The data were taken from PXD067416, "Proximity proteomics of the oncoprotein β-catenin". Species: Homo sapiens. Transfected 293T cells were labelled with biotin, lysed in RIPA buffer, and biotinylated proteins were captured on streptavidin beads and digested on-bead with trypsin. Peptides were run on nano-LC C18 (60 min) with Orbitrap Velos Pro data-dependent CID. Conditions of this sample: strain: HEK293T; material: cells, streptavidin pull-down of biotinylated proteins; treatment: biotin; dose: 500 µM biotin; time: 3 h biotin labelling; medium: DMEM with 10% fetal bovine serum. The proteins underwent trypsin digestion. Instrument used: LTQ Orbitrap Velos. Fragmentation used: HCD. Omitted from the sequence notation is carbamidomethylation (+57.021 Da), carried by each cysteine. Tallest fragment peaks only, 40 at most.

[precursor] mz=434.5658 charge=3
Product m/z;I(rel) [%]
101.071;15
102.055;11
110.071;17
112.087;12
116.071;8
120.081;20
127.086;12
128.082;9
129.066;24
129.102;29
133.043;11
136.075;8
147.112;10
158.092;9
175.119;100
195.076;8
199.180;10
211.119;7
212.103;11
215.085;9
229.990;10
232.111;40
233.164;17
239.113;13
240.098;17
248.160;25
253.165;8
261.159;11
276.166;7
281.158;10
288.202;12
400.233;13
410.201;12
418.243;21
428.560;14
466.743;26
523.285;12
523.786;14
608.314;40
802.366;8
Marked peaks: 175.119 y1, 276.166 y2, 281.158 y4²⁺, 410.201 y6²⁺, 466.743 y7²⁺, 523.285 y8²⁺, 158.092 y1-NH3, 802.366 y6-NH3, 239.113 b2-H2O, 240.098 b2-NH3, 101.071 a1, 428.560 precursor-H2O³⁺, 102.055 imm(E), 112.087 imm(R-NH3), 523.786 y8²⁺ M+1
Assignment: QQLLEEERTR (near certain, 99%)
Calculated mass: 1300.6735 Da | Precursor error: +1.6 ppm | Cleavages seen: 6 of 9 | Protein's organism: Homo sapiens | Measured neutral mass: 1300.676 Da